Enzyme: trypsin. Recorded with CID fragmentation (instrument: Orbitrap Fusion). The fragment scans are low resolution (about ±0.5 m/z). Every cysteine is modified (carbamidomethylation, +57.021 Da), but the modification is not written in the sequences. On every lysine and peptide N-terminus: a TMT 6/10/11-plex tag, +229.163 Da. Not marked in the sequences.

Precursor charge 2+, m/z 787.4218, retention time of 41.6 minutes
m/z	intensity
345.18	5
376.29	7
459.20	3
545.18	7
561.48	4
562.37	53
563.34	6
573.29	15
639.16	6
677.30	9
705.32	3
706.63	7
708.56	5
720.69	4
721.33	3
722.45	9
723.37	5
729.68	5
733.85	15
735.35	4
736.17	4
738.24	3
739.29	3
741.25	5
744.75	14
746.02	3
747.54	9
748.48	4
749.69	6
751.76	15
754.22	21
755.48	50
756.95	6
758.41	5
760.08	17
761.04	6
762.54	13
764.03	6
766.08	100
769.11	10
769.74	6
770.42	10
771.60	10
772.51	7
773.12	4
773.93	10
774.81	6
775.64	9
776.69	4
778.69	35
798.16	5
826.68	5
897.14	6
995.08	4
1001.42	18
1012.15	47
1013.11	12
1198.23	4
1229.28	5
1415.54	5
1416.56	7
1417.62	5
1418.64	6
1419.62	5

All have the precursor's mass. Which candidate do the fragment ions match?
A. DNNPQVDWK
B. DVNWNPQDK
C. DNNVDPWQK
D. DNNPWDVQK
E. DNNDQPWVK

Best fit: A
Ion types: b and y; matched: 13 for A, 5 for B, 7 for C, 7 for D and 8 for E.

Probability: 99%
Fragment assignments: 345.18 [b1]; 376.29 [y1]; 459.20 [b2]; 562.37 [y2]; 563.34 [y2 isotope]; 573.29 [b3]; 677.30 [y3]; 758.41 [y4-H2O]; 770.42 [a5]; 778.69 [precursor-H2O++]; 798.16 [b5]; 1001.42 [y6]